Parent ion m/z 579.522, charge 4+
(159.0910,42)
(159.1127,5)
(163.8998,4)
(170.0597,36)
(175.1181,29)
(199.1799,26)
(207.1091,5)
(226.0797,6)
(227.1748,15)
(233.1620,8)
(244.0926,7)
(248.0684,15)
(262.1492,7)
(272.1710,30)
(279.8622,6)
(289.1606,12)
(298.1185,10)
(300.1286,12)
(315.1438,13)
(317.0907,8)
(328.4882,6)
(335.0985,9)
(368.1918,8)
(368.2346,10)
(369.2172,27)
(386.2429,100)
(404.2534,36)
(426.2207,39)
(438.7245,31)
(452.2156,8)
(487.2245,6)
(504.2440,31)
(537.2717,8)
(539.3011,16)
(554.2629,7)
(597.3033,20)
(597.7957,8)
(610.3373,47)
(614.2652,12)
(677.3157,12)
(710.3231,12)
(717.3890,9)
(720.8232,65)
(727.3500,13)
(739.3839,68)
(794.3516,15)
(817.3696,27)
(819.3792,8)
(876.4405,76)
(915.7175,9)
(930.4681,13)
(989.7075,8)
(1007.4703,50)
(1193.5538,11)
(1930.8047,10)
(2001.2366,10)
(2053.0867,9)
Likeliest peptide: WQQGNIFSC(+57.02)SVMHEALHNR with an M+1 precursor (good, 90%)
Elemental formula: C99H148N32O29S2; Calculated monoisotopic mass: 2313.0531 Da; Intensity explained: 55%; Protein match: Immunoglobulin heavy constant gamma 3 (IGHG3, P01860); Organism: Homo sapiens
Peak assignments:
876.4405  y7
739.3839  y6
720.8232  y12^2
1007.4703  y8
610.3373  y5
159.0910  imm W
426.2207  y3
438.7245  y7^2
504.2440  y8^2
175.1181  y1
539.3011  y4
248.0684  int. SC(+57.02)
794.3516  y13^2
727.3500  b6
315.1438  b2
614.2652  b5
300.1286  int. QGN
710.3231  b6-17
677.3157  y11^2
289.1606  y2
298.1185  b2-17
335.0985  int. SC(+57.02)S
317.0907  int. SC(+57.02)S-18

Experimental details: Source organism: Homo sapiens. Conditions of this sample: material: urine; method: MStern blot, Q Exactive, 75 min gradient, DDA. Proteins were digested with trypsin. Ions fragmented via HCD.